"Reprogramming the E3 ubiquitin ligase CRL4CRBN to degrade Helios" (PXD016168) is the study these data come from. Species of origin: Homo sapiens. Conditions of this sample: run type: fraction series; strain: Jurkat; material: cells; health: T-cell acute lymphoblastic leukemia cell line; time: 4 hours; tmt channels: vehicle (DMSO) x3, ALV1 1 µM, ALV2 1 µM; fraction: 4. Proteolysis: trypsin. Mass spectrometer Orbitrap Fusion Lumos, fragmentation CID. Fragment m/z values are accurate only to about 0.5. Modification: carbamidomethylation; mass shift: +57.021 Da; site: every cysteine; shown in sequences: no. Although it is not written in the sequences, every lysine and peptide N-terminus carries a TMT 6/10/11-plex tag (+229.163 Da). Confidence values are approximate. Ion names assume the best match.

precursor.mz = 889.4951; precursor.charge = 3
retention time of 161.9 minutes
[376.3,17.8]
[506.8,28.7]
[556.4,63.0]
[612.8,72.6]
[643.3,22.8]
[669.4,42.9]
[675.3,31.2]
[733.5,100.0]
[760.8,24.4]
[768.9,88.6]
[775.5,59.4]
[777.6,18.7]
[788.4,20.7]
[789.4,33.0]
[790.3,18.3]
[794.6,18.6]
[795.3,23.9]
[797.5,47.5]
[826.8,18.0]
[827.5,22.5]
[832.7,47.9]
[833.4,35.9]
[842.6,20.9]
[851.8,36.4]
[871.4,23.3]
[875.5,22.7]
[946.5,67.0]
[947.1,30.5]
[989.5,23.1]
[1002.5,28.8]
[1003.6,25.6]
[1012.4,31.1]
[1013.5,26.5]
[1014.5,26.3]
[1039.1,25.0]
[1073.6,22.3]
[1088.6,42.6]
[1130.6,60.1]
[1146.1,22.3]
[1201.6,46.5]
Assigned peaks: 376.3: y(1) +K, 775.5: y(5), 1002.5: y(7) +NI, 1073.6: y(8) +A, 1130.6: y(9) +G, 1201.6: y(10) +A, 875.5: b(6), 1012.4: b(7) +H, 506.8: b(7)^2, 556.4: b(8)^2 +V, 612.8: b(9)^2 +L, 669.4: b(10)^2 +L, 733.5: b(11)^2 +Q, 768.9: b(12)^2 +A, 797.5: b(13)^2 +G, 832.7: b(14)^2 +A, 946.5: b(16)^2 +NI, 1039.1: b(18)^2 +NA, 1088.6: b(19)^2 +V, 1146.1: b(20)^2 +D, 643.3: y(4)-18, 871.4: y(6)-17
Candidate: GSVEICHVLLQAGANINAVDK
Conf.: very strong
Modifications: only the fixed ones; Chemical formula: C110[13C]8H198N30[15N]2O35S; Theoretical neutral mass: 2665.4627 Da; Precursor error: +0.3 ppm; Bond coverage: 13 of 20; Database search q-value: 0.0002; From protein: Histone-lysine N-methyltransferase EHMT2 (EHMT2, Q96KQ7); Location: 696-716; Protein's organism: Homo sapiens; Precursor neutral mass: 2665.463 Da; Order taken from the database: G1-C6, N15-I16, N17-A18